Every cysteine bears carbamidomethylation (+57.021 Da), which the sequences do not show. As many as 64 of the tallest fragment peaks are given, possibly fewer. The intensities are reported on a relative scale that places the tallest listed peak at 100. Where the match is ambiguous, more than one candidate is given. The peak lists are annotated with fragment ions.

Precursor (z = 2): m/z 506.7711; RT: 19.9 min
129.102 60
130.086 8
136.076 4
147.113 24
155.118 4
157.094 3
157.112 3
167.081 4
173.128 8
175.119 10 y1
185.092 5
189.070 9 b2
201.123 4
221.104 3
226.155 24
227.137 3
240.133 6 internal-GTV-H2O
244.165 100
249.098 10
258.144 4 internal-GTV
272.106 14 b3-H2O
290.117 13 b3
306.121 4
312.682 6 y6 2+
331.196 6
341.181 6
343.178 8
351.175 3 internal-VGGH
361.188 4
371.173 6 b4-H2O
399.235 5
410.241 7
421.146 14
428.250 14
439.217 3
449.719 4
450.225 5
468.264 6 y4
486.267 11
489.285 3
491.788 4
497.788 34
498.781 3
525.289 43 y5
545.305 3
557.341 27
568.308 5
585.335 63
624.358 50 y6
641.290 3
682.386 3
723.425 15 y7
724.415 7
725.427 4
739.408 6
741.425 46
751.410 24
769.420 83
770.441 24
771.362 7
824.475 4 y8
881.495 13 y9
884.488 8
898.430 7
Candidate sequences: {"MGTVVGGHVR": "confident"}
Monoisotopic mass: 1011.5284 Da | Error: -0.7 ppm | Intensity explained: 22% | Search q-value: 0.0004 | Observed mass: 1011.528 Da | Residues whose order the peaks leave open: G7-V9

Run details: Sample details: organism: Metallosphaera javensis and Candidatus Micrarchaeota ARM-1; material: whole cells; treatment: co-culture with symbiont ARM-1. Proteins were digested with trypsin. MS instrument: Orbitrap Exploris 480 | fragmentation: HCD.